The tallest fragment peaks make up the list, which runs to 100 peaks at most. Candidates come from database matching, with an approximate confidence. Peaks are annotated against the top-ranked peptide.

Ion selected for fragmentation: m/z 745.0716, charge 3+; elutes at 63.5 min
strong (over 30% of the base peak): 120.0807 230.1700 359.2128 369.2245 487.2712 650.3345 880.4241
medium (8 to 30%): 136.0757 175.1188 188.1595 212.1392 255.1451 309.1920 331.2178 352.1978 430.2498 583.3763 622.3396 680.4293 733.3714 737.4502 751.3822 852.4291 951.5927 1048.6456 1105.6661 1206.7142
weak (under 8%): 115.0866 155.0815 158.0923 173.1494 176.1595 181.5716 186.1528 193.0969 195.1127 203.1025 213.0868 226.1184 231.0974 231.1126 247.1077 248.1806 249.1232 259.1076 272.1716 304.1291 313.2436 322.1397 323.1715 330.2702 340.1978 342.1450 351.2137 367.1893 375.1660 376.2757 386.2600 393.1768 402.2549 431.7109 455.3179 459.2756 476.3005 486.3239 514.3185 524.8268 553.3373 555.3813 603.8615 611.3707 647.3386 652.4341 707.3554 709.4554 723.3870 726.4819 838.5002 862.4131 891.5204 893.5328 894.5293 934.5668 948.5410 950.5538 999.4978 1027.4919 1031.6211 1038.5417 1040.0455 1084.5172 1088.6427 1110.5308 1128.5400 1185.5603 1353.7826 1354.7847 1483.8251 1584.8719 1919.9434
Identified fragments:
175.1188: y1 +R
272.1716: y2 +P
369.2245: y3 +P
726.4819: y4 +K(tmt)
951.5927: y6 +PQ
476.3005: y6^2+
1048.6456: y7 +P
524.8268: y7^2+
1105.6661: y8 +G
553.3373: y8^2+
1206.7142: y9 +T
603.8615: y9^2+
1353.7826: y10 +F
359.2128: b1 +(tmt)-E
430.2498: b2 +A
487.2712: b3 +G
650.3345: b4 +Y
751.3822: b5 +T
880.4241: b6 +E
1027.4919: b7 +F
1128.5400: b8 +T
1185.5603: b9 +G
158.0923: y1-NH3
255.1451: y2-NH3
351.2137: y3-H2O
352.1978: y3-NH3
709.4554: y4-NH3
934.5668: y6-NH3
1031.6211: y7-NH3
1088.6427: y8-NH3
733.3714: b5-H2O
862.4131: b6-H2O
1110.5308: b8-H2O
331.2178: a1
402.2549: a2
459.2756: a3
622.3396: a4
723.3870: a5
852.4291: a6
999.4978: a7
155.0815: internal GP
195.1127: internal PP
203.1025: internal TE-CO
213.0868: internal TE-H2O
226.1184: internal PQ
231.0974: internal TE
231.1126: internal FT-H2O
249.1232: internal FT
304.1291: internal GYT-H2O
322.1397: internal GYT
323.1715: internal PPQ
393.1768: internal AGYT
455.3179: internal K(tmt)P
486.3239: internal QK(tmt)
583.3763: internal PQK(tmt)
680.4293: internal PPQK(tmt)
120.0807: F immonium
136.0757: Y immonium
230.1700: tag ion
1354.7847: y10 iso1
Ranking:
#1 (tmt)-EAGYTEFTGPPQK(tmt)PPR - near certain
Molecular formula: C96[13C]8H159N23[15N]2O29; Calculated mass: 2232.1945 Da; Error: -0.7 ppm; Share of listed intensity explained: 81%; Cleavages seen: 14 of 15; From protein: Protein-tyrosine kinase 2-beta (Ptk2b, Q9QVP9); Protein positions: 846-861; Taxon: Mus musculus; Precursor neutral mass: 2232.193 Da

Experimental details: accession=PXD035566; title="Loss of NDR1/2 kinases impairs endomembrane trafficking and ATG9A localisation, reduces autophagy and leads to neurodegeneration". Sample organism: Mus musculus. The sample: strain: C57BL/6J background; material: hippocampus; time: postnatal day 20; extract: total proteome (phospho-enrichment flow-through), high-pH reversed-phase fraction; tmt mix: 5 control and 5 Ndr1/2 double knockout hippocampi; fraction: high-pH fraction 4. The proteins were cleaved with trypsin. Spectra from Orbitrap Eclipse, fragmentation method HCD.